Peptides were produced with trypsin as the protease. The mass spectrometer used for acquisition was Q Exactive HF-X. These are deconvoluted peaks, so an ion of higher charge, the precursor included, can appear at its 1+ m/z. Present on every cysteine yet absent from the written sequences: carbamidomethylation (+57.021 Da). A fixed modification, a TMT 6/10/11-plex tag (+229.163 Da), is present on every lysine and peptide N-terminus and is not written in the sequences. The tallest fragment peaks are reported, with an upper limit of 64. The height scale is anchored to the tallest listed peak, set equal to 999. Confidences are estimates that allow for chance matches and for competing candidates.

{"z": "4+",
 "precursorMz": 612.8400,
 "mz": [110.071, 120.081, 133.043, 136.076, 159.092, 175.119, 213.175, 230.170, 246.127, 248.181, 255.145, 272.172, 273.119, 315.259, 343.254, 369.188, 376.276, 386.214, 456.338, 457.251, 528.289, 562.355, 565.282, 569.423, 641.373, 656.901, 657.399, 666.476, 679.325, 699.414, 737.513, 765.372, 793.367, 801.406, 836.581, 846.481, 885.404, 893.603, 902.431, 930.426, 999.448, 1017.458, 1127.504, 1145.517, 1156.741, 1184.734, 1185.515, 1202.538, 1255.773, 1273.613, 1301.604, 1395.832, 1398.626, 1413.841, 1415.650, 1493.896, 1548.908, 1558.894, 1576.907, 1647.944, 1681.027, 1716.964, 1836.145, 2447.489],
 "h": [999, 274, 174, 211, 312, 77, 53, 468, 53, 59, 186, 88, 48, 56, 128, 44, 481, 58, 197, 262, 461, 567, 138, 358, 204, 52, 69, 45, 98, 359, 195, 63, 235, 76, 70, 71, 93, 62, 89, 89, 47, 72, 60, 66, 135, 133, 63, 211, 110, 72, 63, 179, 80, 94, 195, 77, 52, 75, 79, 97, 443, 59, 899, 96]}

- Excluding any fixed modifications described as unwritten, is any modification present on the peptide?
  No modifications to list.

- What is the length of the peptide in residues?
  Its length is 22 residues.

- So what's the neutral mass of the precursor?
  The expression (m/z − 1.00728) × 4 evaluates to 2447.331 Da.

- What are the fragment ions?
  * 175.119 = y1 +R
* 272.172 = y2 +P
* 386.214 = y3 +N
* 457.251 = y4 +A
* 528.289 = y5 +A
* 641.373 = y6 +L
* 801.406 = y7 +C
* 343.254 = b1 +L
* 456.338 = b2 +L
* 569.423 = b3 +L
* 666.476 = b4 +P
* 737.513 = b5 +A
* 836.581 = b6 +V
* 893.603 = b7 +G
* 1184.734 = b10 +PGH
* 1255.773 = b11 +A
* 656.901 = b12++ +G
* 1413.841 = b13 +T
* 1576.907 = b14 +Y
* 1647.944 = b15 +A
* 255.145 = y2-NH3
* 369.188 = y3-NH3
* 1395.832 = b13-H2O
* 1558.894 = b14-H2O
* 315.259 = a1
* 1156.741 = a10
* 1548.908 = a14
* 110.071 = H immonium
* 133.043 = C(cam) immonium
* 136.076 = Y immonium
* 230.170 = cleaved tag
* 657.399 = b12++ iso1

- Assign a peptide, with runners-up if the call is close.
  LLLPAVGPGHAGTYACLAANPR (confidence 99%)

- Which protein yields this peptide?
  V-set and immunoglobulin domain-containing protein 10-like (VSIG10L, Q86VR7), residues 456 to 477.

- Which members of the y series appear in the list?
  y1, y2, y3, y4, y5, y6 and y7.

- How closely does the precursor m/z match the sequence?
  The calculated m/z equals 612.8400; accordingly, the error equals -0.1 ppm.

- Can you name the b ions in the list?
  b1, b2, b3, b4, b5, b6, b7, b10, b11, b12, b13, b14 and b15.